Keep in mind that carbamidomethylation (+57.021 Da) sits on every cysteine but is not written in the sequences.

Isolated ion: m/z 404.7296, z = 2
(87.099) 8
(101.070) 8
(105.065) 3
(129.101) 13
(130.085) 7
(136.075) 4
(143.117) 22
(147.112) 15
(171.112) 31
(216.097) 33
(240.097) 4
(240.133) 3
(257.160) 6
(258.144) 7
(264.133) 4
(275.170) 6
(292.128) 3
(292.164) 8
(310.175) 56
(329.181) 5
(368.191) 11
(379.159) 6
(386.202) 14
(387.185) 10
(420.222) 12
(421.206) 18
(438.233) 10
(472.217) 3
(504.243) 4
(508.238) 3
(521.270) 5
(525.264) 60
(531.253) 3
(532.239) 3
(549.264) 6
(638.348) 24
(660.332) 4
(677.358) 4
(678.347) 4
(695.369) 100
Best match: LGLSQYK [very high]
Mods: none | Calculated monoisotopic mass: 807.4491 Da | Mass error: -5.4 ppm | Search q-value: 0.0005 | From protein: Adenylosuccinate lyase (Fjoh_5015, A5F9V7) | Stretches of unproven order: none
Peaks accounted for: {"101.070": "immonium Q", "129.101": "y1-H2O", "130.085": "y1-NH3", "136.075": "immonium Y", "143.117": "a2", "147.112": "y1", "171.112": "b2", "216.097": "int. SQ", "240.133": "int. GLS-H2O", "258.144": "int. GLS", "264.133": "int. QY-CO", "292.128": "int. QY", "292.164": "y2-H2O", "310.175": "y2", "329.181": "int. LSQ", "379.159": "int. SQY", "386.202": "int. GLSQ", "420.222": "y3-H2O", "421.206": "y3-NH3", "438.233": "y3", "508.238": "y4-NH3", "525.264": "y4", "638.348": "y5", "677.358": "y6-H2O", "678.347": "y6-NH3", "695.369": "y6"}

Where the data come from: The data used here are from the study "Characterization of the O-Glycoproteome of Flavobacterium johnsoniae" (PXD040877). Taxonomy: Flavobacterium johnsoniae UW101. Sample details: strain: UW101; material: soluble fraction; extract: SDS-PAGE gel bands, trypsin digest. Digestion protease: trypsin. The experiment used Orbitrap Fusion Lumos as its mass spectrometer.